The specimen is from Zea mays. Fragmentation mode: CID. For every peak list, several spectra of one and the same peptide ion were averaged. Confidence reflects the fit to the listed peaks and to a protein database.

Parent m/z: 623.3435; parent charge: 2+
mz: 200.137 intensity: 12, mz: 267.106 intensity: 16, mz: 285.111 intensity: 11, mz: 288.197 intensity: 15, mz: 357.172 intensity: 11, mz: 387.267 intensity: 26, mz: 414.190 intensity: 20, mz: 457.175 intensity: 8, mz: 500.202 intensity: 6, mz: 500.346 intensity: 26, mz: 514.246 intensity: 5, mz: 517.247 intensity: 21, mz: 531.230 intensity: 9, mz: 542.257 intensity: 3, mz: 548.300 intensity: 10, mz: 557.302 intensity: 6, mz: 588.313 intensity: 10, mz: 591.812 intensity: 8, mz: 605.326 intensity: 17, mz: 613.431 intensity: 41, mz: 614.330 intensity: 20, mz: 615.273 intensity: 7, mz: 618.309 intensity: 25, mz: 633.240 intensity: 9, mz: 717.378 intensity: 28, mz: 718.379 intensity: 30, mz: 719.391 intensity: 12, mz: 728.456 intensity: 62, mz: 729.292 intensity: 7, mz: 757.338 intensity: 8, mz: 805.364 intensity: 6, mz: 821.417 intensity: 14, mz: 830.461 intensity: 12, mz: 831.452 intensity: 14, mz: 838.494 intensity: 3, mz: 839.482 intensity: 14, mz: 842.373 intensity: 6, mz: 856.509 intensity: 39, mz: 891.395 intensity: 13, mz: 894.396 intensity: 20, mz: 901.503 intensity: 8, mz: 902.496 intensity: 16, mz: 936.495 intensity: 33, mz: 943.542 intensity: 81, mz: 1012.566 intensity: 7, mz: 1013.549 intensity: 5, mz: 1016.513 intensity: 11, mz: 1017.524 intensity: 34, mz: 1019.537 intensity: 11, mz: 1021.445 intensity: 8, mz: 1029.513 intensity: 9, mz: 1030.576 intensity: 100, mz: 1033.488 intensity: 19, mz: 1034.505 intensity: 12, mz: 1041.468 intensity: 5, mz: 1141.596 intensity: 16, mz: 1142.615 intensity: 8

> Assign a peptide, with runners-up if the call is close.
NTSSQDLLVIR (almost certain)

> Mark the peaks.
1030.58: y(9) | 943.54: y(8) | 728.46: y(6) | 613.43: y(5) | 856.51: y(7) | 387.27: y(3) | 500.35: y(4) | 614.33: parent-H2O++ | 288.20: y(2) | 839.48: y(7)-NH3 | 285.11: b(3)-H2O | 357.17: int. QDL | 633.24: b(6) | 1012.57: y(9)-H2O | 729.29: b(7)-NH3 | 842.37: b(8)-NH3 | 500.20: b(5)-H2O | 557.30: y(10)-H2O++ | 1013.55: y(9)-NH3 | 838.49: y(7)-H2O